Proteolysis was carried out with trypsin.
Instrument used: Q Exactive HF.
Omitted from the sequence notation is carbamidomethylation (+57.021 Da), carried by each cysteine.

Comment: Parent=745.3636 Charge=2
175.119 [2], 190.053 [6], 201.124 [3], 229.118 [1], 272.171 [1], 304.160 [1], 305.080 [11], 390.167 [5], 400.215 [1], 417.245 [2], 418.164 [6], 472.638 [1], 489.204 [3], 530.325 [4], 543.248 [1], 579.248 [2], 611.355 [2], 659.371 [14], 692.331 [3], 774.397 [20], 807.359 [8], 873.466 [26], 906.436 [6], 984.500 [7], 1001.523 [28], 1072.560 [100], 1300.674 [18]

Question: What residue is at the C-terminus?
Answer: Arginine, R.

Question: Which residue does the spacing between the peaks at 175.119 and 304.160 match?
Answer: A difference of 129.041 is observed; it matches glutamate (E), residue mass 129.043.

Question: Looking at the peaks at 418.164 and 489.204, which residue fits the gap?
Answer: A difference of 71.040 is observed; it matches alanine (A), residue mass 71.037.

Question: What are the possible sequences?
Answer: {"[+42.0106]-M[+15.9949]DIAQVDEIIER": "very strong, 99%"}

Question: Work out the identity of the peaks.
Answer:
mz,ion
175.119,y1
190.053,b1
201.124,DI-CO internal
229.118,DI internal
304.160,y2
305.080,b2
390.167,a3
400.215,y3-NH3
417.245,y3
418.164,b3
489.204,b4
530.325,y4
659.371,y5
774.397,y6
873.466,y7
984.500,y8-NH3
1001.523,y8
1072.560,y9
1300.674,y11

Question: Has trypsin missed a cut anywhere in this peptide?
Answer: No site was missed.

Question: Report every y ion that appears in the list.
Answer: y1, y2, y3, y4, y5, y6, y7, y8, y9 and y11.

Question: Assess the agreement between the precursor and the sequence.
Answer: The calculated m/z comes out at 745.3638, for an error of -0.2 ppm.

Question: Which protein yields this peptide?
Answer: Serine/threonine-protein phosphatase (CHLRE_06g292550v5, Q9XGU3), residues 1 to 12.